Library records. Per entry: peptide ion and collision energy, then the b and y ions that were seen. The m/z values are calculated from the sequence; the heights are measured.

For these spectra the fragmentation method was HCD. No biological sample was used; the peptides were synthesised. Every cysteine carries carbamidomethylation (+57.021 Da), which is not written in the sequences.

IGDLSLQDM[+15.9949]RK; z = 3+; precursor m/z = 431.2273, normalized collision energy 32
147.113	6	y1
171.113	22	b2
225.628	3	y3++
286.140	50	b3
303.214	9	y2
347.171	11	y5++
403.713	32	y6++
447.229	77	y7++
450.249	47	y3
486.256	8	b5
503.771	61	y8++
561.285	21	y9++
565.276	40	y4
589.795	100	y10++
693.335	65	y5
806.419	33	y6
893.451	42	y7
1006.535	2	y8

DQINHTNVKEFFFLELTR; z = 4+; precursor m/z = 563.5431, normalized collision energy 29
175.119	12	y1
195.129	2	y3++
244.093	19	b2
276.167	16	y2
316.192	6	y5++
357.177	2	b3
389.251	47	y3
389.727	2	y6++
471.220	2	b4
518.293	100	y4
525.770	1	b9++
590.291	6	b10++
594.318	2	y14+++
608.279	2	b5
631.377	42	y5
663.826	14	b11++
670.027	6	y16+++
709.326	2	b6
737.360	27	b12++
778.446	11	y6
810.894	18	b13++
822.443	2	y13++
823.369	4	b7
867.436	3	b14++
922.438	28	b8
925.514	1	y7
931.957	1	b15++
1050.533	3	b9
1179.575	2	b10

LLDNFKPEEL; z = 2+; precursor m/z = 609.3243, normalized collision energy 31
132.102	26	y1
227.175	51	b2
261.145	4	y2
342.202	17	b3
456.245	7	b4
487.240	74	y4
543.777	2	b9++
603.314	10	b5
615.335	39	y5
762.403	21	y6
828.461	2	b7
876.446	26	y7
957.504	7	b8
991.473	100	y8
1086.547	11	b9
1104.557	17	y9

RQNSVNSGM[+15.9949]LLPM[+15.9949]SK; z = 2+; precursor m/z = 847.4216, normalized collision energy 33
147.113	3	y1
234.145	14	y2
381.180	3	y3
399.210	1	b3
422.207	3	b8++
478.233	100	y4
486.242	2	b4
495.725	13	b9++
552.267	5	b10++
585.310	5	b5
591.317	7	y5
608.809	1	b11++
699.353	6	b6
786.385	3	b7
843.407	5	b8
990.442	11	b9
1103.526	13	b10
1216.610	64	b11

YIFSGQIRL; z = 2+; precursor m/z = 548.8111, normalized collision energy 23
277.155	49	b2
288.203	3	y2
401.287	2	y3
410.737	12	y7++
424.223	6	b3
467.279	2	y8++
483.264	3	b8++
511.255	3	b4
529.346	2	y4
586.367	13	y5
673.399	24	y6
820.468	100	y7
933.552	3	y8

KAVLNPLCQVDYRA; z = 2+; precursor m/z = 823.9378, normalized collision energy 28
200.139	8	b2
246.156	4	y2
299.208	16	b3
409.219	68	y3
412.292	25	b4
524.246	10	y4
526.335	14	b5
561.274	9	y9++
618.296	5	y10++
623.315	4	y5
736.472	4	b7
751.373	7	y6
779.414	5	b13++
911.404	16	y7
1024.488	7	y8
1121.541	100	y9
1235.584	35	y10
1238.656	17	b11
1348.668	15	y11
1447.736	5	y12
1518.773	2	y13

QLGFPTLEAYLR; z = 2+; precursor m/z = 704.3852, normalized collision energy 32
175.119	4	y1
242.150	13	b2
288.203	2	y2
299.171	12	b3
446.240	3	b4
451.266	2	y3
481.769	14	y8++
522.303	8	y4
555.303	1	y9++
651.346	8	y5
764.430	9	y6
865.478	8	y7
962.531	100	y8
1109.599	5	y9
1166.620	36	y10
1279.704	2	y11